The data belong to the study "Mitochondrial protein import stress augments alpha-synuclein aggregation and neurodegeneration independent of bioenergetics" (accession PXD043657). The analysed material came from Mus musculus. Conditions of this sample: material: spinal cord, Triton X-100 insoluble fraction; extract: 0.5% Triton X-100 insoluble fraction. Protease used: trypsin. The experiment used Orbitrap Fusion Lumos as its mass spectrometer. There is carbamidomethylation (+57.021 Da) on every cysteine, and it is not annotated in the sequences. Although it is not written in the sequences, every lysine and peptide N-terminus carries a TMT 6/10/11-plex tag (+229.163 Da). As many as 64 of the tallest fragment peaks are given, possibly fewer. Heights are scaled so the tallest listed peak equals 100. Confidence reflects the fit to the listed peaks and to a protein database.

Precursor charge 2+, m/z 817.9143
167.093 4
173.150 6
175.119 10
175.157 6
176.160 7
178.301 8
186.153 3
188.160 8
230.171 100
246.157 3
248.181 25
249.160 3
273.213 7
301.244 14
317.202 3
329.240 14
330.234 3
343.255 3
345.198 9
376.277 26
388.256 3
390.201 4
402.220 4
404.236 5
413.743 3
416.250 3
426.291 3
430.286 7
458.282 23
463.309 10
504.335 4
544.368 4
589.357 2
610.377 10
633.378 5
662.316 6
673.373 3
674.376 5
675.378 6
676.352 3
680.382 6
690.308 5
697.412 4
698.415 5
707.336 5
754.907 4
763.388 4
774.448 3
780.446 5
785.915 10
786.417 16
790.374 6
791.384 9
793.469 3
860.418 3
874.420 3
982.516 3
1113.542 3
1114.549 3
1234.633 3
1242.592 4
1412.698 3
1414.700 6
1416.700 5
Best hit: VEMSDM(+15.99)SFSK [firm]
Modifications: oxidation on M6 | Molecular formula: C64[13C]8H117N13[15N]2O23S2 | Theoretical neutral mass: 1633.8097 Da | Bond coverage: 8 of 9 | Protein: Beta-2-microglobulin (B2m, P01887) | Position in protein: 69-78 | Species: Mus musculus
Fragment annotation:
intact tag 230.171
a1 301.244
b1 329.240
y1 376.277
a2 430.286
b2 458.282
y2 463.309
y3 610.377
b4 676.352
y4-17 680.382
y4 697.412
a5 763.388
y5-64 780.446
precursor-64^2 785.915
precursor-64^2 M+1 786.417
b5 791.384
b6-64 874.420
y8-64 1113.542
y8-64 M+1 1114.549
y9-64 1242.592